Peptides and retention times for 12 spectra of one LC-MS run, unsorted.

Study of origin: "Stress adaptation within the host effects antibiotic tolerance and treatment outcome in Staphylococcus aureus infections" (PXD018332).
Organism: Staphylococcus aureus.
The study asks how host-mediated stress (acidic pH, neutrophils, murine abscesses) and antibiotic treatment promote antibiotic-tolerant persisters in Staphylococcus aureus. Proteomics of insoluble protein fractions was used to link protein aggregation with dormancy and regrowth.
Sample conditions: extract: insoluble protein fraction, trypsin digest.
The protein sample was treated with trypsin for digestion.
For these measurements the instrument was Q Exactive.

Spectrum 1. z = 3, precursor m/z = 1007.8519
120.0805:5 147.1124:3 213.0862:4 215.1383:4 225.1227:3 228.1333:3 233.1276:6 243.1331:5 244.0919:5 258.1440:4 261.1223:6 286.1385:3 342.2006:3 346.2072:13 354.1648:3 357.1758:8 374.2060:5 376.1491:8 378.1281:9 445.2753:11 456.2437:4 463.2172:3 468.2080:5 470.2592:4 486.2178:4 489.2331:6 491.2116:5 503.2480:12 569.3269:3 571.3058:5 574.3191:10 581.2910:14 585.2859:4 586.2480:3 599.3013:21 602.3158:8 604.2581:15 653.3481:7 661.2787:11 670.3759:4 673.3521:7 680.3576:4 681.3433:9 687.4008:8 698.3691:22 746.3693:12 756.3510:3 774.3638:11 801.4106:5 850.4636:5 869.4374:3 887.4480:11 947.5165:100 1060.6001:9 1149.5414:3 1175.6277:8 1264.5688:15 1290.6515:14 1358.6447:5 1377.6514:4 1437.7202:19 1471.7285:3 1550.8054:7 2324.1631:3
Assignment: ELENLVPDYLDGLLFDDIPYLEVAQK (0.99)
Fragment matches: 147.11 is y1, 346.21 is y3, 445.28 is y4, 574.32 is y5, 687.40 is y6, 850.46 is y7, 947.52 is y8, 1060.60 is y9, 1175.63 is y10, 1290.65 is y11, 1437.72 is y12, 1550.81 is y13, 2324.16 is y20, 243.13 is b2, 486.22 is b4, 599.30 is b5, 698.37 is b6, 1358.64 is b12, 1471.73 is b13, 258.14 is y2-17, 670.38 is y6-17, 225.12 is b2-18, 354.16 is b3-18, 468.21 is b4-18, 581.29 is b5-18, 680.36 is b6-18, 681.34 is b6-17, 215.14 is a2, 571.31 is a5, 213.09 is internal PD, 228.13 is internal NL, 233.13 is internal PY-28, 244.09 is internal EN, 261.12 is internal PY, 286.14 is internal LDG, 342.20 is internal LEV, 357.18 is internal LEN, 374.21 is internal IPY, 376.15 is internal PDY, 378.13 is internal FDD, 456.24 is internal ENLV, 470.26 is internal LENL, 489.23 is internal PDYL, 491.21 is internal LFDD, 503.25 is internal PYLE, 602.32 is internal PYLEV, 604.26 is internal PDYLD, 661.28 is internal PDYLDG, 673.35 is internal PYLEVA, 120.08 is Imm-F
tR = 100.9 min

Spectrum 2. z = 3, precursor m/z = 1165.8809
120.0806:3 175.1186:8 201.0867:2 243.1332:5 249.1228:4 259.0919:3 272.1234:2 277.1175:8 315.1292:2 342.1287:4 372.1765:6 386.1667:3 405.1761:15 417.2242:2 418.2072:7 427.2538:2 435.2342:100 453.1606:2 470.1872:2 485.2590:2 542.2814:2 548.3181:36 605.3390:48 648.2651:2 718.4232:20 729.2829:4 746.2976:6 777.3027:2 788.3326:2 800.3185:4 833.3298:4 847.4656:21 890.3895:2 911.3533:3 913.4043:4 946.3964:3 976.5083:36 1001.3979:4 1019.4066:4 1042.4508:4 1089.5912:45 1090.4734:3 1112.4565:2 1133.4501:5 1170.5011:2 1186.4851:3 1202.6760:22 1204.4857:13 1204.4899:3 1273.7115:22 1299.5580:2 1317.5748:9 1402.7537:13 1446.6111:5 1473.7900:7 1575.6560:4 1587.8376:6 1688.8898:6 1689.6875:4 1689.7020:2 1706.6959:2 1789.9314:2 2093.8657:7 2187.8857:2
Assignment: FEQPEDSWNALEEMTTNAEAILEELGLPYR (0.99)
Fragment matches: 175.12 is y1, 435.23 is y3, 548.32 is y4, 605.34 is y5, 718.42 is y6, 847.47 is y7, 976.51 is y8, 1089.59 is y9, 1202.68 is y10, 1273.71 is y11, 1402.75 is y12, 1473.79 is y13, 1587.84 is y14, 1688.89 is y15, 1789.93 is y16, 277.12 is b2, 405.18 is b3, 746.30 is b6, 833.33 is b7, 1019.41 is b8, 1133.45 is b9, 1204.49 is b10, 1317.57 is b11, 1446.61 is b12, 1575.66 is b13, 1706.70 is b14, 2093.87 is b18, 417.22 is y3-18, 418.21 is y3-17, 1001.40 is b8-18, 1186.49 is b10-18, 1299.56 is b11-18, 249.12 is a2, 201.09 is internal AE, 243.13 is internal LE, 259.09 is internal EE, 272.12 is internal AEA, 315.13 is internal NAE, 342.13 is internal PED, 372.18 is internal LEE, 386.17 is internal NAEA, 427.25 is internal EAIL, 470.19 is internal QPED, 485.26 is internal ILEE, 729.28 is internal PEDSWN, 120.08 is Imm-F
tR = 102.2 min

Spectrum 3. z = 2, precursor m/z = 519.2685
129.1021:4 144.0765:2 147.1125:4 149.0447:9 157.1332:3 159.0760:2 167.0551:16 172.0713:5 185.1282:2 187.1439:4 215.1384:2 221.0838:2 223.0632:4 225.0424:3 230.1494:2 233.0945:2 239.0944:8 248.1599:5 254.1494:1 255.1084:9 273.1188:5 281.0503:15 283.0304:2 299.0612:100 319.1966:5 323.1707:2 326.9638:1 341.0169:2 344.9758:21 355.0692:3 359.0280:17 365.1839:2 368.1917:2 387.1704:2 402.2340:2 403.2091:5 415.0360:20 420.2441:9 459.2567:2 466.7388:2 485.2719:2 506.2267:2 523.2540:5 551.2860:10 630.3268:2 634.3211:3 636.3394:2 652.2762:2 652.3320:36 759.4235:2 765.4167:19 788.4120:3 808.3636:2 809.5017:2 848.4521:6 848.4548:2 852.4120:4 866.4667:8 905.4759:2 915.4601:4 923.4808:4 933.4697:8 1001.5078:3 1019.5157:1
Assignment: NGTITMTATK (0.99)
Fragment matches: 147.11 is y1, 248.16 is y2, 319.20 is y3, 420.24 is y4, 551.29 is y5, 652.33 is y6, 765.42 is y7, 866.47 is y8, 923.48 is y9, 172.07 is b2, 273.12 is b3, 129.10 is y1-18, 230.15 is y2-18, 402.23 is y4-18, 634.32 is y6-18, 848.45 is y8-18, 905.48 is y9-18, 255.11 is b3-18, 368.19 is b4-18, 144.08 is a2
tR = 22.9 min

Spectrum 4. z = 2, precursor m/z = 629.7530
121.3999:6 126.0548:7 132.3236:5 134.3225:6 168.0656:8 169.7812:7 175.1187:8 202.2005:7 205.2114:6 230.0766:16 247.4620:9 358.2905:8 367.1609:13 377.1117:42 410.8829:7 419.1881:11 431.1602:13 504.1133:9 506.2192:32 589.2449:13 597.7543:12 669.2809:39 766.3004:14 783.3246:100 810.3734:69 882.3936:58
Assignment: DNM[Oxidation]VNYSEDR (0.99)
Fragment matches: 175.12 is y1, 419.19 is y3, 506.22 is y4, 669.28 is y5, 783.32 is y6, 882.39 is y7, 230.08 is b2, 377.11 is b3, 766.30 is y6-17, 597.75 is p-64^2
tR = 17.9 min

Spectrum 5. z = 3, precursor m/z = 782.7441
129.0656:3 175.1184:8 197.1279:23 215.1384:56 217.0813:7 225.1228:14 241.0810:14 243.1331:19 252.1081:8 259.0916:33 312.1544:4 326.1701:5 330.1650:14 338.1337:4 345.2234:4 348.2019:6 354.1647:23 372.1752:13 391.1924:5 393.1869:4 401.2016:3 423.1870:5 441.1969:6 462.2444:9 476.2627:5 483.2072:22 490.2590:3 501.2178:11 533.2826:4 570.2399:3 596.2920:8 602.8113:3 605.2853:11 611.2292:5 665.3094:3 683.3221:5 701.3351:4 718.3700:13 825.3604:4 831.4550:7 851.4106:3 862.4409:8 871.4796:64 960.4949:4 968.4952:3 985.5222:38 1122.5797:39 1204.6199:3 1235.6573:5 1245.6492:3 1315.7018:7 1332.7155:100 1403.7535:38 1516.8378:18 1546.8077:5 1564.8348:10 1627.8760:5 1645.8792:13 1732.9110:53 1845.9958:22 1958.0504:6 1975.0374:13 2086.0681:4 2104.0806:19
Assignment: EIEELSELAPLHNPANLMGIR (0.99)
Fragment matches: 175.12 is y1, 345.22 is y3, 476.26 is y4, 871.48 is y8, 985.52 is y9, 1122.58 is y10, 1235.66 is y11, 1332.72 is y12, 1403.75 is y13, 1516.84 is y14, 1645.88 is y15, 1732.91 is y16, 1846.00 is y17, 1975.04 is y18, 2104.08 is y19, 243.13 is b2, 372.18 is b3, 501.22 is b4, 701.34 is b6, 968.50 is y9-17, 1315.70 is y12-17, 1627.88 is y15-18, 2086.07 is y19-18, 225.12 is b2-18, 354.16 is b3-18, 483.21 is b4-18, 596.29 is b5-18, 683.32 is b6-18, 215.14 is a2, 217.08 is internal SE, 241.08 is internal EE-18, 252.11 is internal HN, 259.09 is internal EE, 312.15 is internal ELS-18, 330.17 is internal ELS, 348.20 is internal PLH, 401.20 is internal SELA, 462.24 is internal PLHN
tR = 71.7 min

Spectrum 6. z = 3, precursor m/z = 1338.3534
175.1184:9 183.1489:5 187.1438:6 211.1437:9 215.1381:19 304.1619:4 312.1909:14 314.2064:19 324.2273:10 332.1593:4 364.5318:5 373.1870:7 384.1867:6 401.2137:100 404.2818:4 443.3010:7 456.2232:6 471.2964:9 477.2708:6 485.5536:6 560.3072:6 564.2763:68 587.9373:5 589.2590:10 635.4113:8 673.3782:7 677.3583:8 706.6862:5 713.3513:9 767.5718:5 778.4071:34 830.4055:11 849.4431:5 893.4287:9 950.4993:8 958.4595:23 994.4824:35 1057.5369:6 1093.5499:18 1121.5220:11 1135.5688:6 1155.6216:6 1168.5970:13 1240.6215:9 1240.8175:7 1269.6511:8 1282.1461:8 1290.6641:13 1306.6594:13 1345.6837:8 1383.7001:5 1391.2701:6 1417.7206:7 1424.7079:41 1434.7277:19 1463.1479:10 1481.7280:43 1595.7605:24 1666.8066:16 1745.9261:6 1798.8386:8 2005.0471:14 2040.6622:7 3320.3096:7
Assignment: TLVYPGFATDLQQPITPLLFMANGPSFVTDTIYPER (0.99)
Fragment matches: 175.12 is y1, 304.16 is y2, 401.21 is y3, 564.28 is y4, 677.36 is y5, 893.43 is y7, 994.48 is y8, 1093.55 is y9, 1240.62 is y10, 1424.71 is y12, 1481.73 is y13, 1595.76 is y14, 1666.81 is y15, 215.14 is b2, 314.21 is b3, 477.27 is b4, 778.41 is b7, 849.44 is b8, 950.50 is b9, 1306.66 is b12, 1434.73 is b13, 1745.93 is b16, 384.19 is y3-17, 1345.68 is y24-17^2, 1417.72 is b13-17, 187.14 is a2, 183.15 is internal PI-28, 211.14 is internal PI, 312.19 is internal PIT, 324.23 is internal PLL, 332.16 is internal PSF, 373.19 is internal PGFA, 471.30 is internal PLLF, 589.26 is internal PGFATD, 635.41 is internal PITPLL
tR = 100.7 min

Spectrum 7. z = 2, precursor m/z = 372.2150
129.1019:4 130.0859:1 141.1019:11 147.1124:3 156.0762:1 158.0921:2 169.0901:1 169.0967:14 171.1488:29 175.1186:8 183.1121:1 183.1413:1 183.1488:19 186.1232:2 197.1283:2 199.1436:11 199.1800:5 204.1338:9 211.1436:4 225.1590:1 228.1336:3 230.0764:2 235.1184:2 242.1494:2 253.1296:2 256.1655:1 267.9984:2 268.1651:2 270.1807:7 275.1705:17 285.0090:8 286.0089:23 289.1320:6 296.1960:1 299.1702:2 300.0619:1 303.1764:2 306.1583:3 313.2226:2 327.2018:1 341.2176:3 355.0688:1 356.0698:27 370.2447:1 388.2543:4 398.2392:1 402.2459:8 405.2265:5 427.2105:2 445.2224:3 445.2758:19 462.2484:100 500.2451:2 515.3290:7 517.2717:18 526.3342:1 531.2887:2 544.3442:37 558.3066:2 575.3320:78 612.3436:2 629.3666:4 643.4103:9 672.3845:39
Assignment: APIGVMR (0.99)
Fragment matches: 175.12 is y1, 306.16 is y2, 405.23 is y3, 462.25 is y4, 575.33 is y5, 672.38 is y6, 169.10 is b2, 158.09 is y1-17, 289.13 is y2-17, 445.22 is y4-17, 558.31 is y5-17, 141.10 is a2, 183.15 is internal PI-28, 211.14 is internal PI, 268.17 is internal PIG, 270.18 is internal IGV
Probable second peptide in the scan: VVVGIAGK (2+), giving 147.11 is y1, 199.14 is b2, 204.13 is y2, 275.17 is y3, 388.25 is y4, 445.28 is y5, 544.34 is y6, 643.41 is y7
tR = 28.4 min

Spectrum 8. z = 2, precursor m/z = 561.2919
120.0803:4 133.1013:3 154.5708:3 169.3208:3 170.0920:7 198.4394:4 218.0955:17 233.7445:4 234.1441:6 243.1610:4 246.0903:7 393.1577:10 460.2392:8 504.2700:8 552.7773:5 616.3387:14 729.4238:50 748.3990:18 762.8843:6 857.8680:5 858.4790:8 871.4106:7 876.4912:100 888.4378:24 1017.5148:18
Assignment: NMFIRPESK (0.99)
Fragment matches: 234.14 is y2, 460.24 is y4, 616.34 is y5, 729.42 is y6, 876.49 is y7, 504.27 is y8^2, 246.09 is b2, 393.16 is b3, 888.44 is b7, 858.48 is y7-18, 871.41 is b7-17, 218.10 is a2, 552.78 is p-17^2, 120.08 is Imm-F
tR = 28.4 min

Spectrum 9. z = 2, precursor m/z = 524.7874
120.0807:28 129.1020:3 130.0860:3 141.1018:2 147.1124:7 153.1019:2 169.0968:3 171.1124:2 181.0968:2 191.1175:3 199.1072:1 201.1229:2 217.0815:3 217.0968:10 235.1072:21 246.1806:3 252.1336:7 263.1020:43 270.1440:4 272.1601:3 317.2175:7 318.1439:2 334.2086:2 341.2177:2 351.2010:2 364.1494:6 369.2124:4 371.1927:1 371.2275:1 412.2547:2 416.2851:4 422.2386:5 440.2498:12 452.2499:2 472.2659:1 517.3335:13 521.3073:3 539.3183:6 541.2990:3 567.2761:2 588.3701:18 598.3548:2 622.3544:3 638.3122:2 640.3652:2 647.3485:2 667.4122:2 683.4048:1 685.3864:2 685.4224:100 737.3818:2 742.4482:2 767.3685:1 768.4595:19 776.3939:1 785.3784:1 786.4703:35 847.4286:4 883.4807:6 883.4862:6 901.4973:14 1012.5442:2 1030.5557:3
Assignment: FDTPATVAVK (0.99)
Fragment matches: 147.11 is y1, 246.18 is y2, 317.22 is y3, 416.29 is y4, 517.33 is y5, 588.37 is y6, 685.42 is y7, 786.47 is y8, 901.50 is y9, 263.10 is b2, 364.15 is b3, 129.10 is y1-18, 130.09 is y1-17, 667.41 is y7-18, 334.21 is y7-18^2, 768.46 is y8-18, 883.49 is y9-18, 785.38 is b8-18, 235.11 is a2, 141.10 is internal PA-28, 169.10 is internal PA, 171.11 is internal VA, 181.10 is internal TP-18, 199.11 is internal TP, 201.12 is internal TV, 217.08 is internal DT, 252.13 is internal TPA-18, 270.14 is internal TPA, 272.16 is internal ATV, 369.21 is internal PATV, 371.19 is internal TPAT, 371.23 is internal TVAV, 440.25 is internal PATVA, 539.32 is internal PATVAV, 120.08 is Imm-F
tR = 36.9 min

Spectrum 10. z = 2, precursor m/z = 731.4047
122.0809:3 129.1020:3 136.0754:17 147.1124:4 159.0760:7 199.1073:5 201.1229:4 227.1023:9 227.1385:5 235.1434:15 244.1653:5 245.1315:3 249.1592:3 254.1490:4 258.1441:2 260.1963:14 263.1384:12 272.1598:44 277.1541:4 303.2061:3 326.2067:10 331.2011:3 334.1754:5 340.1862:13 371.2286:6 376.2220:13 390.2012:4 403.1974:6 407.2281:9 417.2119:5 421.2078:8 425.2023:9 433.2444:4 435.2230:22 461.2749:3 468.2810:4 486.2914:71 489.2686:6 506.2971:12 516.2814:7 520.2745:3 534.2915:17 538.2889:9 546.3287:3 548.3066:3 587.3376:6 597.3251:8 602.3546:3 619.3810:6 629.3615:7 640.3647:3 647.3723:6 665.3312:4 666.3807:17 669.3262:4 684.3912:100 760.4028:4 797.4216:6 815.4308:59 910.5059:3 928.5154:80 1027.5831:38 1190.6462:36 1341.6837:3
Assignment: TGIYVLMPTPELK (0.99)
Fragment matches: 147.11 is y1, 260.20 is y2, 486.29 is y4, 587.34 is y5, 684.39 is y6, 815.43 is y7, 928.52 is y8, 1027.58 is y9, 1190.65 is y10, 159.08 is b2, 272.16 is b3, 435.22 is b4, 534.29 is b5, 647.37 is b6, 129.10 is y1-18, 371.23 is y3-18, 468.28 is y4-18, 666.38 is y6-18, 797.42 is y7-18, 910.51 is y8-18, 254.15 is b3-18, 417.21 is b4-18, 516.28 is b5-18, 629.36 is b6-18, 760.40 is b7-18, 244.17 is a3, 407.23 is a4, 506.30 is a5, 619.38 is a6, 199.11 is internal PT, 227.10 is internal PE, 235.14 is internal YV-28, 245.13 is internal LM, 249.16 is internal IY-28, 263.14 is internal YV, 277.15 is internal IY, 334.18 is internal GIY, 340.19 is internal PEL, 376.22 is internal IYV, 425.20 is internal PTPE, 433.24 is internal GIYV, 538.29 is internal PTPEL, 136.08 is Imm-Y
tR = 68.0 min

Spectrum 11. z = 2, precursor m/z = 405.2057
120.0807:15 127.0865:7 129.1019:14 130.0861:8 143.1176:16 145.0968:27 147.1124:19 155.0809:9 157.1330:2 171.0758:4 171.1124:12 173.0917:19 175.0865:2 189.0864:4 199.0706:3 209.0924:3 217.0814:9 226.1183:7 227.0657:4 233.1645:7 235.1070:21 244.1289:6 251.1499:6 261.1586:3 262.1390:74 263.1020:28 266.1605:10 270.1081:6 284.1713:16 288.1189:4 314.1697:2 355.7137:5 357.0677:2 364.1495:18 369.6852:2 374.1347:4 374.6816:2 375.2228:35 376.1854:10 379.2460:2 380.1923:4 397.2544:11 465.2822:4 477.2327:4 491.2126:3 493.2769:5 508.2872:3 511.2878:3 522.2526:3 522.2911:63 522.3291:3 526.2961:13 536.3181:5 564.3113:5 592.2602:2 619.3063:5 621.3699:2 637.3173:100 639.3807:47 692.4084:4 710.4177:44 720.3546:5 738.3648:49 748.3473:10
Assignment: ATDFIDK (0.99)
Fragment matches: 147.11 is y1, 262.14 is y2, 375.22 is y3, 522.29 is y4, 637.32 is y5, 738.36 is y6, 369.69 is y6^2, 173.09 is b2, 288.12 is b3, 129.10 is y1-18, 130.09 is y1-17, 244.13 is y2-18, 619.31 is y5-18, 720.35 is y6-18, 155.08 is b2-18, 270.11 is b3-18, 145.10 is a2, 189.09 is internal TD-28, 199.07 is internal TD-18, 217.08 is internal TD, 233.16 is internal FI-28, 235.11 is internal DF-28, 261.16 is internal FI, 263.10 is internal DF, 364.15 is internal TDF, 376.19 is internal DFI, 477.23 is internal TDFI, 491.21 is internal DFID, 120.08 is Imm-F
tR = 26.1 min

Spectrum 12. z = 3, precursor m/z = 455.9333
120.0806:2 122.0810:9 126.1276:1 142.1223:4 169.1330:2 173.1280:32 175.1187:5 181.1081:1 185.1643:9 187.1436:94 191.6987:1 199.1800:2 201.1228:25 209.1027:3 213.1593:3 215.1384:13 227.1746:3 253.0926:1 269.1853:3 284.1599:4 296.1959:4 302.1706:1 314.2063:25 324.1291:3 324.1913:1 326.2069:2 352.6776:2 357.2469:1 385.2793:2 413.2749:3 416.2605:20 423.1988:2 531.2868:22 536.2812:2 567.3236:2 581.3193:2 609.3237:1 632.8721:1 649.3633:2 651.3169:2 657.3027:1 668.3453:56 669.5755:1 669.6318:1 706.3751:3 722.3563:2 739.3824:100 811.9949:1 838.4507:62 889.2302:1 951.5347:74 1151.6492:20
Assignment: TLSILVAHDLQR (0.99)
Fragment matches: 175.12 is y1, 416.26 is y3, 531.29 is y4, 668.35 is y5, 739.38 is y6, 838.45 is y7, 951.53 is y8, 1151.65 is y10, 632.87 is y11^2, 215.14 is b2, 302.17 is b3, 651.32 is y5-17, 722.36 is y6-17, 567.32 is y10-18^2, 284.16 is b3-18, 187.14 is a2, 173.13 is internal LS-28, 181.11 is internal AH-28, 185.16 is internal LV-28, 199.18 is internal IL-28, 201.12 is internal LS, 209.10 is internal AH, 213.16 is internal LV, 227.17 is internal IL, 253.09 is internal HD, 296.20 is internal LSI-18, 314.21 is internal LSI, 324.13 is internal AHD, 413.27 is internal SILV, 423.20 is internal VAHD
tR = 50.0 min